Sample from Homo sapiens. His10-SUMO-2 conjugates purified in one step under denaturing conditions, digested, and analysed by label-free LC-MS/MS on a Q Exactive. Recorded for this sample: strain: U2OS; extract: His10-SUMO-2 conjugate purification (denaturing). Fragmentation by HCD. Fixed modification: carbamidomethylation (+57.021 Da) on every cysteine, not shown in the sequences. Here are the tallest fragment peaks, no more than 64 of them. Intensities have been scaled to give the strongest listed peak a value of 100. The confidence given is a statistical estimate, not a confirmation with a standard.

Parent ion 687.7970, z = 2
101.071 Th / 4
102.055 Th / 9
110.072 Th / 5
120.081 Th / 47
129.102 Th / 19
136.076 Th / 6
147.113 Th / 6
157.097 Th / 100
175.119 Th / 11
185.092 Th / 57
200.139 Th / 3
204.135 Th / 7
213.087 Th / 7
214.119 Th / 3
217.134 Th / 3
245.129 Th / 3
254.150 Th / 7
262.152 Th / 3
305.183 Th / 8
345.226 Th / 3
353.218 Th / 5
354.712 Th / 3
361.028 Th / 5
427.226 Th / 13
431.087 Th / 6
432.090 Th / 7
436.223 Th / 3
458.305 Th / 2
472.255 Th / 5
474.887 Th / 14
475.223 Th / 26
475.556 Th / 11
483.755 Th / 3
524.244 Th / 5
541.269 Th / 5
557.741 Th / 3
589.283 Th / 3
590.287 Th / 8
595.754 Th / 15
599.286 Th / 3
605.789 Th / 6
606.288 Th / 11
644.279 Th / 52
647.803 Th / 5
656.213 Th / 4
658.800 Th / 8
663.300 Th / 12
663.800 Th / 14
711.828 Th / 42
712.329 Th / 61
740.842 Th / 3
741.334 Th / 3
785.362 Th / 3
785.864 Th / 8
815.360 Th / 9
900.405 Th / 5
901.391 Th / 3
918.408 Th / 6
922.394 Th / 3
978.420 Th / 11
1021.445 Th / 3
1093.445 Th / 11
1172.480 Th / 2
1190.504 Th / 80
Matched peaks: 147.113 = y1 +K | 204.135 = y2 +G | 305.183 = y3 +T | 436.223 = y4 +M | 599.286 = y5 +Y | 815.360 = y7 +SE | 978.420 = y8 +Y | 1093.445 = y9 +D | 1190.504 = y10 +P | 595.754 = y10(2+) | 644.279 = y11(2+) +P | 185.092 = b2 +SP | 129.102 = y1-H2O | 1172.480 = y10-H2O | 157.097 = a2 | 254.150 = a3 | 213.087 = internal-PD | 102.055 = E immonium | 136.076 = Y immonium
Interpretation: SPPDYSEYMTGK
Match confidence: 99%
PTMs: none; Theoretical neutral mass: 1373.5809 Da; Cleavages seen: 10 of 11; From protein: Transcriptional repressor protein YY1 (YY1, P25490); Residues: 247-258; Observed mass: 1373.579 Da; Order not shown by the fragments: S6-E7